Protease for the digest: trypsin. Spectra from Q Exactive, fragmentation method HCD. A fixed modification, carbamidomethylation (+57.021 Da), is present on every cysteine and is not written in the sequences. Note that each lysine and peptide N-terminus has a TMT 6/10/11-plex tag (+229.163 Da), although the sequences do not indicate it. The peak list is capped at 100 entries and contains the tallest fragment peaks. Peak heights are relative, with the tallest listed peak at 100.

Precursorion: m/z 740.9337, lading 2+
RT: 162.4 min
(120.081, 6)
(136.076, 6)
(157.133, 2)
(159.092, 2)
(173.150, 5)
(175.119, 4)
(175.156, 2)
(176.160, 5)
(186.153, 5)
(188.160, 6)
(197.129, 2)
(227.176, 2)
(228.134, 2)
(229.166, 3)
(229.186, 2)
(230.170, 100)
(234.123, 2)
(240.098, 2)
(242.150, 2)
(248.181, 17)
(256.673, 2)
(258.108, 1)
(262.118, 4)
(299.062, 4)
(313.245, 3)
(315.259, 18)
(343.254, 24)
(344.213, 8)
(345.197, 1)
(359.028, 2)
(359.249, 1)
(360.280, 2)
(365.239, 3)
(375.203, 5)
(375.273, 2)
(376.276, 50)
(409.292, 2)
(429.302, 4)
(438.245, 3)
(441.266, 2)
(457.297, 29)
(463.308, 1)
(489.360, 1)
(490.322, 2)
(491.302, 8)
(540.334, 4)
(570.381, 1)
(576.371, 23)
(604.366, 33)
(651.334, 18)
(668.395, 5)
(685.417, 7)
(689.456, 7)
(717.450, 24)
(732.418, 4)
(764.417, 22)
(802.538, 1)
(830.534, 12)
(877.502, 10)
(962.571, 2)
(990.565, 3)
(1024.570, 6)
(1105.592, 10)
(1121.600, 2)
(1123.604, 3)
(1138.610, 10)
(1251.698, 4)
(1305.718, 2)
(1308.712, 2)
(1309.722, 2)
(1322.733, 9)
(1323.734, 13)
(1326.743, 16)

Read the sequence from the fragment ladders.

Precursor: m/z 740.9337; charge: 2+; neutral mass: 1479.853 Da.

y series, read from the C-terminus, starting from water plus a proton (19.018):
y1 376.276: +357.258 = K(+229.16)
y2 491.302: +115.026 = D
y3 651.334: +160.032 = C(+57.02)
y4 764.417: +113.083 = L/I
y5 877.502: +113.085 = L/I
y6 1024.570: +147.068 = F
y7 1138.610: +114.040 = N
Last y -> MH+ (whole peptide): 342.25 = L/I with the terminal +229.16

Reading the b ions from the N-terminus, with a proton (1.007) as the start:
b1 343.254: +342.247 = L/I with the terminal +229.16
b2 457.297: +114.043 = N
b3 604.366: +147.069 = F
b4 717.450: +113.084 = L/I
b5 830.534: +113.084 = L/I
b6 990.565: +160.031 = C(+57.02)
b7 1105.592: +115.027 = D
The whole peptide (MH+ - H2O) lies 357.26 above the last b ion, matching K(+229.16)

The matched peptide reads LNFILCDK and has a calculated mass of 1479.853 Da. The masses do not tell L from I, so that choice is not read from the ladders.

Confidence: firm
Identified fragments: 376.276 (y1), 491.302 (y2), 651.334 (y3), 764.417 (y4), 877.502 (y5), 1024.570 (y6), 1138.610 (y7), 343.254 (b1), 457.297 (b2), 604.366 (b3), 717.450 (b4), 830.534 (b5), 990.565 (b6), 1105.592 (b7), 359.249 (y1-NH3), 315.259 (a1), 429.302 (a2), 576.371 (a3), 689.456 (a4), 802.538 (a5), 962.571 (a6), 732.418 (prec-NH3++), 227.176 (int. IL), 234.123 (int. NF-CO), 262.118 (int. NF), 375.203 (int. NFI), 120.081 (immonium F), 230.170 (intact tag)